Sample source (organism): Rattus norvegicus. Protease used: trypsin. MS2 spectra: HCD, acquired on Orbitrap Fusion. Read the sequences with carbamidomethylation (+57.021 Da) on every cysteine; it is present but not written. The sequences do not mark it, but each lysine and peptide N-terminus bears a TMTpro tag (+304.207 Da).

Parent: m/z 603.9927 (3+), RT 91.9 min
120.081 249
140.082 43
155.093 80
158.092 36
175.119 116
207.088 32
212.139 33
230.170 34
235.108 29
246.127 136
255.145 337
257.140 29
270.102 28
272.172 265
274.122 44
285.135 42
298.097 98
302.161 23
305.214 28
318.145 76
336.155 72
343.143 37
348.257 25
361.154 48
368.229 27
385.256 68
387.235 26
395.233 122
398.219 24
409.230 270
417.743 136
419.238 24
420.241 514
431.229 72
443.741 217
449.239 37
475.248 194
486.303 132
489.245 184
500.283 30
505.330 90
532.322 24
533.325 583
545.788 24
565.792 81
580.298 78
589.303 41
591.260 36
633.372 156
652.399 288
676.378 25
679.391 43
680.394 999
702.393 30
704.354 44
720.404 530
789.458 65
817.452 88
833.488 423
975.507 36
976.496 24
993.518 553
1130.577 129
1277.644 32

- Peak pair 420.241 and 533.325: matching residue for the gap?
  Difference 113.084, in line with leucine or isoleucine (L/I) (residue mass 113.084).

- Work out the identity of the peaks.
  175.119 [y1]; 272.172 [y2]; 385.256 [y3]; 486.303 [y4]; 633.372 [y5]; 720.404 [y6]; 833.488 [y7]; 993.518 [y8]; 1130.577 [y9]; 565.792 [y9 2+]; 1277.644 [y10]; 420.241 [b1]; 533.325 [b2]; 680.394 [b3]; 817.452 [b4]; 409.230 [b4 2+]; 489.245 [b5 2+]; 545.788 [b6 2+]; 589.303 [b7 2+]; 158.092 [y1-NH3]; 255.145 [y2-NH3]; 368.229 [y3-NH3]; 702.393 [y6-H2O]; 975.507 [y8-H2O]; 976.496 [y8-NH3]; 580.298 [b7-H2O 2+]; 704.354 [b9-H2O 2+]; 505.330 [a2]; 652.399 [a3]; 789.458 [a4]; 235.108 [SF internal]; 246.127 [CL-CO internal]; 257.140 [FH-CO internal]; 270.102 [HC-CO internal]; 274.122 [CL internal]; 285.135 [FH internal]; 298.097 [HC internal]; 318.145 [SFT-H2O internal]; 336.155 [SFT internal]; 343.143 [CLS-H2O internal]; 361.154 [CLS internal]; 398.219 [LFH internal]; 449.239 [LSFT internal]; 120.081 [F immonium]; 305.214 [cleaved tag]

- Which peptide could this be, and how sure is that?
  DLFHCLSFTIPR (prob. 99%)

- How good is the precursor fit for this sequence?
  The error is -0.3 ppm relative to the theoretical m/z of 603.9929.

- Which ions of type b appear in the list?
  b1, b2, b3, b4, b5, b6 and b7.

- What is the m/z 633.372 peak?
  The ion observed at m/z 633.372 is y5. It represents the last 5 residues (FTIPR), charge 1+.